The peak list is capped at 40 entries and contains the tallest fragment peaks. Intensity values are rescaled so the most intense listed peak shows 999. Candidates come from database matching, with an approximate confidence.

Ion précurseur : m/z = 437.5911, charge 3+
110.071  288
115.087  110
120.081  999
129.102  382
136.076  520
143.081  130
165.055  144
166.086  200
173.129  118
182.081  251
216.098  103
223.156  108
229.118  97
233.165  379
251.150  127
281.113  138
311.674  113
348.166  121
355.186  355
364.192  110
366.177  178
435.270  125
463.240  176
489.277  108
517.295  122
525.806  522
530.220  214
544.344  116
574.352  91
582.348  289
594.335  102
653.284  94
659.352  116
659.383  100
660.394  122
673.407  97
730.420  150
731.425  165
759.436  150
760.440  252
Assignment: FLIKRNKQTY
Probability correct: 90%
Mods: none; Mass error: +0.6 ppm; Backbone bonds with an ion: 3 of 9
Fragment matches: 182.081 y1, 525.806 y8++, 582.348 y9++, 517.295 y8-NH3++, 233.165 a2, 120.081 immonium F, 136.076 immonium Y

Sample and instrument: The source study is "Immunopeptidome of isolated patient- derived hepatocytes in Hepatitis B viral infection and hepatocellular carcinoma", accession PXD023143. Sample species: Homo sapiens. Conditions of this sample: extract: HLA-I bound peptides (immunoprecipitation). No digest: the peptides were measured without adding a protease. Run on Orbitrap Fusion Lumos, fragmented with HCD.